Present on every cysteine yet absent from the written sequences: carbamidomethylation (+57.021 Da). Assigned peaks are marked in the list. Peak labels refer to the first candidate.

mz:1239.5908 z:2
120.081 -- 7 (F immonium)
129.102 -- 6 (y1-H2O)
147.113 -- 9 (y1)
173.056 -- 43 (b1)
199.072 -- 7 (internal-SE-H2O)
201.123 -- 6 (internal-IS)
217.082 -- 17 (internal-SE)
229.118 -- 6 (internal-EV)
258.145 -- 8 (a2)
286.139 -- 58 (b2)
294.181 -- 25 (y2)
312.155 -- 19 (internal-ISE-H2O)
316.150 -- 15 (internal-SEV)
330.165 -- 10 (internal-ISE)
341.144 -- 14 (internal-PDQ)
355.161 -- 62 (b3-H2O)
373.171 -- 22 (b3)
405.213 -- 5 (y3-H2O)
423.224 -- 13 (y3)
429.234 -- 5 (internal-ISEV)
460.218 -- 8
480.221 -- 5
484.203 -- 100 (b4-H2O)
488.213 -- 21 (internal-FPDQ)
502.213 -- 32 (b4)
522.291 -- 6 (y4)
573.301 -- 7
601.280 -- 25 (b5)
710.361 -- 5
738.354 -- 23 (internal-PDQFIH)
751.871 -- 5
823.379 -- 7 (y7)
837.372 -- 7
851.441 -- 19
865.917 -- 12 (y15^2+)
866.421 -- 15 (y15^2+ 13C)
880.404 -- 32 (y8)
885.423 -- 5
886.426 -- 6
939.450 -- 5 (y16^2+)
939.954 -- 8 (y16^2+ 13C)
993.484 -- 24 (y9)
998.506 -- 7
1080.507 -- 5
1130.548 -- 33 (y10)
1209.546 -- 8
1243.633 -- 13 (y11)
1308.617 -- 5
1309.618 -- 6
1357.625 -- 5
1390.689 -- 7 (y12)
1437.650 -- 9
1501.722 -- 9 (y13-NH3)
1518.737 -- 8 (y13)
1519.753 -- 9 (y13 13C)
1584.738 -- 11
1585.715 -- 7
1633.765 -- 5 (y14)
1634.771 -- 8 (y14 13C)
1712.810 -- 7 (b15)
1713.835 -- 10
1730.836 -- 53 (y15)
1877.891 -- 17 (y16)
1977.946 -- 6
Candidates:
* [+43.0058]-EISEVFPDQFIHLGGDEVEFK	confident, 99%
Mods: carbamylation on the N-terminus; Monoisotopic mass: 2477.1751 Da; Error: -3.2 ppm; Backbone bonds with an ion: 19 of 20; Protein's organism: Homo sapiens; Order not shown by the fragments: D16-E17

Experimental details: The sample was obtained from Homo sapiens. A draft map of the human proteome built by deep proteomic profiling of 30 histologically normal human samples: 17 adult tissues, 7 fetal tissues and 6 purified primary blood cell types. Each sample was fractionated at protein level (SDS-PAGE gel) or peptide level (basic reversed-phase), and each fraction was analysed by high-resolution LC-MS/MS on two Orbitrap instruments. The proteins were cleaved with trypsin. Precursor fragmentation: HCD.